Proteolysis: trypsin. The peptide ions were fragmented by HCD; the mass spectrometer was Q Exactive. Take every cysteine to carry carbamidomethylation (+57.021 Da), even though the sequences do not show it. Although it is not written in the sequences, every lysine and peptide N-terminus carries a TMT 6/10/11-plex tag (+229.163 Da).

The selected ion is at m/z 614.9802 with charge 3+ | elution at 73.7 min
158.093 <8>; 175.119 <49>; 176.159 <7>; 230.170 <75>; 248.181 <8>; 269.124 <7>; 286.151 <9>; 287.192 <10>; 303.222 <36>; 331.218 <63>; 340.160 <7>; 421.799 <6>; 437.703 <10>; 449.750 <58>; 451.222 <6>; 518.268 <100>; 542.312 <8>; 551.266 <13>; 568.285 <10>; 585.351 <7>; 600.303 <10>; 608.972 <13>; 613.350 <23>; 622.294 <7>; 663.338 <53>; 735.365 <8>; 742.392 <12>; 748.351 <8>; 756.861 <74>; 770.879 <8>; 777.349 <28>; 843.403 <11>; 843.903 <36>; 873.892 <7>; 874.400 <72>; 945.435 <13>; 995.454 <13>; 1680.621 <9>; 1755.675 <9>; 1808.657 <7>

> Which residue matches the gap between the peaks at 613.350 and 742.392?
Peak-to-peak difference 129.042; matches glutamate (E), residue mass 129.043.

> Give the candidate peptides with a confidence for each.
TPGGAERAPGSDSGAQR
ID confidence: 99%
Next best: nothing close

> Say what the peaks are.
158.093 (y1-NH3) | 175.119 (y1) | 230.170 (cleaved tag) | 286.151 (y2-NH3) | 303.222 (a1) | 331.218 (b1) | 437.703 (y9^2) | 449.750 (b7^2) | 518.268 (y5) | 542.312 (b4) | 551.266 (y11^2) | 568.285 (internal PGGAER) | 585.351 (a5) | 608.972 (prec-H2O^3) | 613.350 (b5) | 663.338 (b12^2) | 735.365 (b14^2) | 742.392 (b6) | 748.351 (y16-NH3^2) | 756.861 (y16^2) | 770.879 (b15^2) | 777.349 (y8) | 874.400 (y9) | 945.435 (y10)

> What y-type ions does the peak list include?
y1, y5, y8, y9, y10, y11 and y16.